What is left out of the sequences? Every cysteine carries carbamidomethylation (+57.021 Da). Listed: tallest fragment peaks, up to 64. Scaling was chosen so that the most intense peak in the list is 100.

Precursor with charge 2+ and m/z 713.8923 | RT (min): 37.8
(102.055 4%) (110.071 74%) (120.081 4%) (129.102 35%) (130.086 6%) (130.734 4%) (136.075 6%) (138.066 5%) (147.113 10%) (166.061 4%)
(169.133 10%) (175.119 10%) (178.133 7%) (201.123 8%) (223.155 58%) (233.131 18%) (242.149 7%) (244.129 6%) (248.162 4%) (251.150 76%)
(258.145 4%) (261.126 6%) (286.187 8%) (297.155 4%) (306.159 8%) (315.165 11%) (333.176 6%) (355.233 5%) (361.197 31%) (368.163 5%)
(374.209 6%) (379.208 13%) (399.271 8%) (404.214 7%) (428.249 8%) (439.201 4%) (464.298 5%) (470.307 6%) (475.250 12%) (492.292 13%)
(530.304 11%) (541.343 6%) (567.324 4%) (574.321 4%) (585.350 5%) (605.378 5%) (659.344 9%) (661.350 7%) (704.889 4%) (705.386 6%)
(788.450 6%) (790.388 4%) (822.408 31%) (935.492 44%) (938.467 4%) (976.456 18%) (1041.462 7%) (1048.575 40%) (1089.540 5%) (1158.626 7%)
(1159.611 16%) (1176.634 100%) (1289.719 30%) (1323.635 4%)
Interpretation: HLQIIYEINQR 0.99
Mods: none | Calculated monoisotopic mass: 1425.7728 Da | Explained intensity: 67% | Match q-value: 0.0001
Annotated peaks:
y9 1176.634
b2 251.150
immonium H 110.071
a2 223.155
y7 935.492
y8 1048.575
y6 822.408
b3-H2O 361.197
y10 1289.719
y9-NH3 1159.611
b4 492.292
b3 379.208
y4 530.304
y1 175.119
y5 659.344
internal LQ 242.149
y9-H2O 1158.626
immonium Y 136.075
precursor-H2O++ 13C 705.386
internal LQI 355.233
a4 464.298
b5 605.378
precursor-H2O++ 704.889
immonium E 102.055
Probably co-isolated: M[Oxidation]LISSIKEKYPSHSFIGEESVAAGEK, 4+, precursor 714.11. Ions: y1 147.113, b2 261.126, y3 333.176, b3 374.209, y4 404.214, y5 475.250, y6 574.321, y7 661.350, y8 790.388, y10 976.456, y11 1089.540, y13 1323.635

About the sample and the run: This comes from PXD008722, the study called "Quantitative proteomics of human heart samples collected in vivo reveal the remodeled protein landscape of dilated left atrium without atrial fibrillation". Species sampled: Homo sapiens. Sample details: material: right atrium biopsy; clinical group: mitral valve regurgitation; fraction: 3. The protease here was trypsin. Measured on Q Exactive (HCD).